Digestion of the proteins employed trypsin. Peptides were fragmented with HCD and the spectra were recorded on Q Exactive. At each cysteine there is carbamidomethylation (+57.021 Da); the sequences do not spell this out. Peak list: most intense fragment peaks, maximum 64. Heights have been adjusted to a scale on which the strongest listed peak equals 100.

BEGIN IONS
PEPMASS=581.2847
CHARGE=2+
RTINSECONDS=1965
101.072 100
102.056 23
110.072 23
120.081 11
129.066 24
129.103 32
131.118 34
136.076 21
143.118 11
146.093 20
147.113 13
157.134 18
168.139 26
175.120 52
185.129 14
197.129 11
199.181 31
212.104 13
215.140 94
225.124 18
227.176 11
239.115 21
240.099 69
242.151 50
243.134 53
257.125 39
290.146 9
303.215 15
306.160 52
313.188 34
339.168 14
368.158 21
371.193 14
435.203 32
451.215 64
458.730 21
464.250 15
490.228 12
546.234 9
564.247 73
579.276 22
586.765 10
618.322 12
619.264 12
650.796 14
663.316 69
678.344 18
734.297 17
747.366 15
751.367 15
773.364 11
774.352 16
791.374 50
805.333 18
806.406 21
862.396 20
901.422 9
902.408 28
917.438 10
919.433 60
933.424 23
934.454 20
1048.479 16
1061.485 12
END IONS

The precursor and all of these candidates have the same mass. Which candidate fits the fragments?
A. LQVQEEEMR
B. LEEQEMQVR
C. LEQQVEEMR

Answer: C
The b and y ions that match come to 6 for A, 4 for B and 10 for C.

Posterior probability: 0.99
Labelled peaks:
101.072	Imm-Q
215.140	a2
564.247	y4
663.316	y5
451.215	y7-H2O 2+
919.433	y7
243.134	b2
175.120	y1
306.160	y2
791.374	y6
257.125	internal-QQ
435.203	y3
902.408	y7-NH3
102.056	Imm-E
225.124	b2-H2O
1048.479	y8
774.352	y6-NH3
371.193	b3
773.364	y6-H2O
901.422	y7-H2O
546.234	y4-H2O